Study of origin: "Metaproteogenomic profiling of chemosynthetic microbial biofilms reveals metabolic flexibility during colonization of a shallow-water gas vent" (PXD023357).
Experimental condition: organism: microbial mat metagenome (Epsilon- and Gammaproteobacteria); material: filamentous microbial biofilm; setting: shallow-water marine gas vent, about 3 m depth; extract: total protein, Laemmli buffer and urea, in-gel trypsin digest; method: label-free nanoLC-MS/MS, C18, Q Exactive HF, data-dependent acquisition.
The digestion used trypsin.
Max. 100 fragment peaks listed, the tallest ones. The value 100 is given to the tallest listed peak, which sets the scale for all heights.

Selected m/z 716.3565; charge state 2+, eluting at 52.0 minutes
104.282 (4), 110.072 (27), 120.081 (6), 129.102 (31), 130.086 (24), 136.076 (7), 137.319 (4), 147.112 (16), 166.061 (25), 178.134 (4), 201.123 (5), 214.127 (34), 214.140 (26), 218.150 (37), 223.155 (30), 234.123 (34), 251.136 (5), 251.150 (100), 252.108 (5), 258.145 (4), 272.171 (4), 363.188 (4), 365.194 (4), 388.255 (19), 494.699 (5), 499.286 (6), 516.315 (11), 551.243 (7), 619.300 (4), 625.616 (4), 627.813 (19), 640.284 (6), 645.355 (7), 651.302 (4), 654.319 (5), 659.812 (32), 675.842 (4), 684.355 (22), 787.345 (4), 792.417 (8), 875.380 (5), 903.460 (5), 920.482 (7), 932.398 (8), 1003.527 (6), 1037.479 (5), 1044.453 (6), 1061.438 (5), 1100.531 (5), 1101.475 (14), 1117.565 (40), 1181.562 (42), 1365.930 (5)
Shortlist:
1) LHNM(ox)QFEQGIAK - 0.99
PTMs: oxidation on M4
Molecular formula: C62H98N18O19S
Precursor mass error: +0.6 ppm
Backbone bonds with an ion: 11 of 11
Assignments:
251.150 → b2
1181.562 → y10
1117.565 → y10-CH4SO
218.150 → y2
659.812 → y11^2
129.102 → y1-H2O
223.155 → a2
110.072 → immonium H
130.086 → y1-NH3
684.355 → precursor-CH4SO^2
388.255 → y4
627.813 → y11-CH4SO^2
147.112 → y1
1101.475 → b9
516.315 → y5
792.417 → y7
645.355 → y6
551.243 → b9^2
920.482 → y8
120.081 → immonium F
499.286 → y5-NH3
640.284 → b5
1044.453 → b8
1037.479 → b9-CH4SO
903.460 → y8-NH3
252.108 → internal HN
201.123 → y2-NH3
365.194 → b3
787.345 → b6
651.302 → y11-NH3^2